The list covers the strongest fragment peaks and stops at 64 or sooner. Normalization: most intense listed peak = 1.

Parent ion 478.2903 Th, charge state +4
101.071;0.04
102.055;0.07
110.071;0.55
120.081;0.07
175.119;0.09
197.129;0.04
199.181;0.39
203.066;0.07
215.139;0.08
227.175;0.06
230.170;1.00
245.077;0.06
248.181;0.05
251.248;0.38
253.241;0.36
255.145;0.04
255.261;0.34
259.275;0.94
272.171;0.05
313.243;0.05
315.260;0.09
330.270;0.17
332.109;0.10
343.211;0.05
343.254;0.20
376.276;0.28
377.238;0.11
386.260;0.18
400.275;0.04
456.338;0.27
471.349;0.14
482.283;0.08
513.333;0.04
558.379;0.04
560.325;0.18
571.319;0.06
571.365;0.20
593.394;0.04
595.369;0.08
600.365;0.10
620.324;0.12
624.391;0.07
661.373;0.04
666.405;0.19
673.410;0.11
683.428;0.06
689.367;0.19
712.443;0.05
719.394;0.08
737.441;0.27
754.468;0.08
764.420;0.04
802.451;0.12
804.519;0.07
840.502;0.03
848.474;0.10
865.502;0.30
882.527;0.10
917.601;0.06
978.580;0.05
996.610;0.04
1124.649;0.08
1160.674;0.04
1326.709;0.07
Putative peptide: LLK(+229.16)SDEIQAAIRAPR 99%
Modifications: a TMT 6/10/11-plex tag on K3 | Monoisotopic mass: 1909.1312 Da | Precursor mass error: +0.5 ppm | Bonds covered: 9 of 14 | Protein match: Large subunit ribosomal protein L4e (MGAL_10B017633, A0A8B6BT14) | Organism: Mytilus galloprovincialis | Precursor neutral mass: 1909.132 Da
Peak annotations: imm(Q) (101.071), imm(E) (102.055), y1 (175.119), a2 (199.181), b2 (227.175), intact tag (230.170), y2-NH3 (255.145), y2 (272.171), internal-SDE (332.109), y3 (343.211), y4-NH3 (482.283), internal-LK(+229.16)S (558.379), internal-K(+229.16)SD (560.325), y5-NH3 (595.369), y6-NH3 (666.405), internal-LK(+229.16)SD (673.410), y6 (683.428), internal-K(+229.16)SDE (689.367), y7-NH3 (737.441), y7 (754.468), y8-NH3 (865.502), y8 (882.527), y9-NH3 (978.580), y10 (1124.649), y12 (1326.709)

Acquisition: Organism: Mytilus galloprovincialis. Recorded for this sample: run type: fraction series; material: gills; mixed conditions: control, solvent control (acetone) and TDCPP 10 µg/L at 7 and 28 days; extract: high pH reversed-phase peptide fraction; fraction: fraction 6. enzyme=trypsin. The mass spectrometer used for acquisition was LTQ Orbitrap Elite.